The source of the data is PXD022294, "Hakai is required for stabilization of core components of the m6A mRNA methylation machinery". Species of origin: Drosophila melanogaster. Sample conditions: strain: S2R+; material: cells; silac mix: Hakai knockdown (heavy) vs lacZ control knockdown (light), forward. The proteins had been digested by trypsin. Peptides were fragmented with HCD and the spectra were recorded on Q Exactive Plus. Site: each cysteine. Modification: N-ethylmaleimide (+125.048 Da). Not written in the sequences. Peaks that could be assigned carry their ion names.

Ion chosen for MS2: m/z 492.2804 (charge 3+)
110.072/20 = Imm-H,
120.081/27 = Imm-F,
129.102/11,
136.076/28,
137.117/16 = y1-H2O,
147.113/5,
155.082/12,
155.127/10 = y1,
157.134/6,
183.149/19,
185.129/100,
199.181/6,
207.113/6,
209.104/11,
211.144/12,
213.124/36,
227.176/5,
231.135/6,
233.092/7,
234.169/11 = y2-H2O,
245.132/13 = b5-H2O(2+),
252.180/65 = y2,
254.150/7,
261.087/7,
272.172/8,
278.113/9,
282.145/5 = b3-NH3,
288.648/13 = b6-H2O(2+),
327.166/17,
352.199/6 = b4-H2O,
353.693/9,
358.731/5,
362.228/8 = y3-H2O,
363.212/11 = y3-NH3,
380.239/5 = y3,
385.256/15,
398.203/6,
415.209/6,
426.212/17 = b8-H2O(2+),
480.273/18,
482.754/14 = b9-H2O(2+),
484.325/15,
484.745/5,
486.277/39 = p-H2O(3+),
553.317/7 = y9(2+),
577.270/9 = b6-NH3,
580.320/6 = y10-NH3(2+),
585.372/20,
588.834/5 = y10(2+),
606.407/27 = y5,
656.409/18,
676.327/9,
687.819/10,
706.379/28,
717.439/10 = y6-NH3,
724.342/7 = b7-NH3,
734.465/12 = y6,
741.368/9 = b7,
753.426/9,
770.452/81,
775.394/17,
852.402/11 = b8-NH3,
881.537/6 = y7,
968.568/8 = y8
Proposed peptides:
#1 QAVAHSFQLLQPK[Label:13C(6)15N(2)] | 99%
Chemical formula: C61[13C]6H107N17[15N]2O18
Monoisotopic mass: 1473.8183 Da
Mass error: +0.7 ppm
Explained intensity: 40%
Bonds covered: 9 of 12
Source protein: LD21269p (Dmel\CG7182, Q9VSI1)
Residues: 65-77
Measured neutral mass: 1473.819 Da
Residues whose order the peaks leave open: Q1-V3